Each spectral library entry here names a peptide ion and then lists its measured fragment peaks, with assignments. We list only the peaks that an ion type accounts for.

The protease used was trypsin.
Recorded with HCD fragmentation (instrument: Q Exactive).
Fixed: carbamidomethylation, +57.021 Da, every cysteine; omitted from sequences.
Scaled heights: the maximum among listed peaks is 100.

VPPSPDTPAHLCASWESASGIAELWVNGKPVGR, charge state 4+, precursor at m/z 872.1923
| 428.261 | 100 | y4
| 847.920 | 90 | y32 4+ 13C2
| 1012.568 | 67 | y9
| 727.420 | 63 | y7
| 826.488 | 63 | y8
| 847.670 | 49 | y32 4+ 13C
| 1325.734 | 42 | y12
| 847.419 | 33 | y32 4+
| 613.378 | 32 | y6
| 1125.652 | 30 | y10
| 1254.697 | 26 | y11
| 282.144 | 22 | int PPS
| 506.788 | 18 | y9 2+
| 1097.207 | 18 | y31 3+
| 1035.845 | 16 | y29 3+
| 1187.590 | 13 | y22 2+
| 935.498 | 13 | y18 2+
| 494.225 | 12 | int PPSPD
| 556.356 | 10 | y5
| 314.169 | 10 | int IAE
| 663.369 | 10 | y12 2+
| 1107.571 | 10 | y21 2+
| 1582.871 | 10 | y15
| 1495.840 | 10 | y14
| 791.938 | 9 | y15 2+
| 563.831 | 9 | y10 2+ 13C
| 748.926 | 9 | y14 2+ 13C
| 965.154 | 8 | y27 3+
| 710.396 | 8 | y7-NH3
| 563.328 | 8 | y10 2+
| 748.422 | 8 | y14 2+
| 364.213 | 8 | y7 2+
| 1072.048 | 8 | y20 2+
| 595.270 | 8 | int PPSPDT
| 397.171 | 7 | int PSPD
| 627.848 | 7 | y11 2+
| 314.133 | 7 | int PDT
Confidence: very high

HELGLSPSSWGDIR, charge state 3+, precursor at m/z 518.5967
| 288.203 | 100 | y2
| 159.092 | 31 | Imm-W
| 110.072 | 26 | Imm-H
| 267.108 | 26 | b2
| 460.251 | 24 | y4
| 637.330 | 22 | b6
| 175.119 | 21 | y1
| 619.320 | 19 | b6-H2O
| 550.298 | 18 | b5
| 733.362 | 17 | y6
| 646.330 | 16 | y5
| 820.394 | 15 | y7
| 437.214 | 14 | b4
| 362.182 | 11 | b3-H2O
| 157.097 | 11 | int SP-CO
| 185.092 | 10 | int SP
| 215.139 | 10 | int EL-CO
| 522.303 | 8 | a5
| 315.155 | 8 | y5-NH3 2+
| 239.114 | 8 | a2
| 167.081 | 7 | int SP-H2O
| 201.123 | 7 | int LS
| 173.128 | 6 | int LS-CO
| 249.098 | 6 | b2-H2O
| 917.444 | 6 | y8
| 380.192 | 6 | b3
| 243.133 | 5 | int EL
| 459.228 | 5 | y8 2+
| 246.124 | 4 | int SW-CO
| 158.092 | 4 | y1-NH3
| 271.176 | 4 | y2-NH3
| 274.118 | 4 | int SW
| 143.118 | 4 | int LG-CO
| 609.334 | 3 | a6
| 258.145 | 3 | int GLS
| 310.162 | 3 | b6-H2O 2+
| 419.203 | 3 | b4-H2O
| 171.113 | 3 | int LG
| 532.291 | 3 | b5-H2O
Confidence: very high

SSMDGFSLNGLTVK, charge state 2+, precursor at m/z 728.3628
| 120.081 | 100 | Imm-F
| 104.053 | 96 | Imm-M
| 129.102 | 69 | y1-H2O
| 147.113 | 54 | y1
| 831.492 | 38 | y8
| 130.086 | 34 | y1-NH3
| 147.076 | 28 | a2
| 347.228 | 28 | y3
| 175.071 | 24 | b2
| 631.376 | 22 | y6
| 1150.610 | 19 | y11
| 1035.583 | 18 | y10
| 288.101 | 16 | b3-H2O
| 744.461 | 14 | y7
| 517.334 | 14 | y5
| 246.181 | 12 | y2
| 292.129 | 11 | int GFS
| 978.564 | 9 | y9
| 304.096 | 8 | int MDG
Confidence: very high

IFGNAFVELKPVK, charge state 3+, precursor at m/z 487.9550
| 120.081 | 100 | Imm-F
| 233.165 | 35 | a2
| 129.102 | 34 | y1-H2O
| 343.233 | 33 | y3
| 172.071 | 25 | int GN
| 147.113 | 22 | y1
| 243.108 | 21 | int GNA
| 812.522 | 15 | y7
| 713.454 | 13 | y6
| 130.086 | 11 | y1-NH3
| 319.140 | 11 | int FGN
| 959.591 | 9 | y8
| 390.177 | 9 | int FGNA
| 471.328 | 8 | y4
| 242.186 | 8 | int LK
| 197.128 | 8 | int PV
| 376.186 | 7 | int FVE
| 584.413 | 7 | y5
| 169.133 | 7 | int PV-CO
| 229.118 | 7 | int VE
| 219.149 | 6 | int FV-CO
| 205.097 | 6 | int FG
| 261.160 | 5 | b2
| 158.092 | 5 | int NA-CO
| 219.113 | 5 | int AF
| 247.144 | 5 | int FV
| 325.223 | 5 | y3-H2O
| 201.123 | 4 | int VE-CO
| 191.118 | 4 | int AF-CO
| 601.351 | 4 | y11 2+
| 246.181 | 4 | y2
| 177.102 | 3 | int FG-CO
| 515.818 | 3 | y9 2+
| 102.055 | 3 | Imm-E
| 342.201 | 3 | int VEL
| 186.086 | 3 | int NA
| 333.155 | 3 | int NAF
| 695.445 | 3 | y6-H2O
| 318.181 | 3 | b3
| 1031.631 | 3 | y9 13C
| 480.299 | 3 | y8 2+
| 1030.628 | 2 | y9
Confidence: very high

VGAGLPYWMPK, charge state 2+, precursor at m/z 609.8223
| 86.097 | 100 | Imm-L/I
| 447.202 | 31 | int PYW
| 244.165 | 26 | y2
| 157.097 | 24 | b2
| 821.400 | 22 | y6
| 129.102 | 21 | a2
| 136.076 | 20 | Imm-Y
| 261.123 | 19 | int PY
| 183.149 | 19 | int LP-CO
| 299.171 | 13 | int GAGL
| 147.113 | 12 | y1
| 159.091 | 11 | Imm-W
| 211.144 | 10 | int LP
| 578.242 | 10 | int PYWM
| 186.087 | 9 | int GAG
| 375.206 | 8 | y3
| 285.155 | 8 | b4
| 233.128 | 8 | int PY-CO
| 257.160 | 6 | a4
| 143.118 | 6 | int GL-CO
| 228.134 | 6 | b3
| 130.086 | 5 | y1-NH3
| 226.154 | 5 | y2-H2O
| 411.204 | 5 | y6 2+
| 129.066 | 4 | int GA
| 101.071 | 3 | int GA-CO
| 561.279 | 3 | y4
| 171.112 | 3 | int GL
Confidence: very high

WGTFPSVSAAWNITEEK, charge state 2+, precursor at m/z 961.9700
| 345.155 | 100 | b3
| 159.091 | 70 | Imm-W
| 1432.713 | 64 | y13 13C
| 327.145 | 59 | b3-H2O
| 1431.712 | 59 | y13
| 244.108 | 47 | b2
| 1148.559 | 33 | y10
| 147.113 | 27 | y1
| 506.245 | 25 | y4
| 733.372 | 22 | y6
| 301.129 | 19 | int WN
| 990.489 | 18 | y8
| 276.154 | 18 | y2
| 228.134 | 17 | int NI
| 185.092 | 17 | int PS
| 215.139 | 17 | int IT
| 1334.658 | 16 | y12
| 258.144 | 16 | y2-H2O
| 200.139 | 16 | int NI-CO
| 266.149 | 14 | int PSV-H2O
| 919.453 | 14 | y7
| 167.081 | 14 | int PS-H2O
| 1061.524 | 14 | y9
| 619.331 | 13 | y5
| 284.160 | 13 | int PSV
| 197.128 | 12 | int IT-H2O
| 387.187 | 12 | y3-H2O
| 187.144 | 11 | int IT-CO
| 157.097 | 11 | int PS-CO
| 513.267 | 10 | int PSVSAA
| 474.214 | 10 | b4-H2O
| 217.134 | 10 | int FP-CO
| 245.128 | 9 | int FP
Confidence: very high